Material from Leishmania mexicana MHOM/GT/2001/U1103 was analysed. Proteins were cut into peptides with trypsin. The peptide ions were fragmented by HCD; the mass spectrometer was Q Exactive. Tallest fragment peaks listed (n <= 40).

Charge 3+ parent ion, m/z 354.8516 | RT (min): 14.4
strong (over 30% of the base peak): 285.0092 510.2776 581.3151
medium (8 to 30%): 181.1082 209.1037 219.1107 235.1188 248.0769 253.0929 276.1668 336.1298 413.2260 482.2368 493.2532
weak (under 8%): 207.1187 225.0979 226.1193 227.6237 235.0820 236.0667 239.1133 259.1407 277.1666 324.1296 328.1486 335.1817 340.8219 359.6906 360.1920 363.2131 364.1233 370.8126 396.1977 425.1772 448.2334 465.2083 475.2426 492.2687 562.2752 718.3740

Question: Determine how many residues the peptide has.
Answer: Residues: 9.

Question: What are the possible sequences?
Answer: KTDHAPHTR
ID confidence: very strong
Not ruled out: -

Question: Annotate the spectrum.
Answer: 181.1082 is internal-HA-CO; 207.1187 is y3 2+; 209.1037 is internal-HA; 225.0979 is internal-DH-CO; 235.1188 is internal-PH; 239.1133 is internal-HT; 253.0929 is internal-DH; 259.1407 is y2-NH3; 276.1668 is y2; 324.1296 is internal-DHA; 328.1486 is b3-NH3; 359.6906 is y6 2+; 396.1977 is y3-NH3; 413.2260 is y3; 425.1772 is internal-TDHA; 465.2083 is b4-NH3; 482.2368 is b4; 492.2687 is y4-H2O; 493.2532 is y4-NH3; 510.2776 is y4; 581.3151 is y5; 718.3740 is y6

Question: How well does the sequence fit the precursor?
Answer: The calculated m/z equals 354.8528; accordingly, the error equals -3.4 ppm.

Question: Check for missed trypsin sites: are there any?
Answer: 1 (after K1).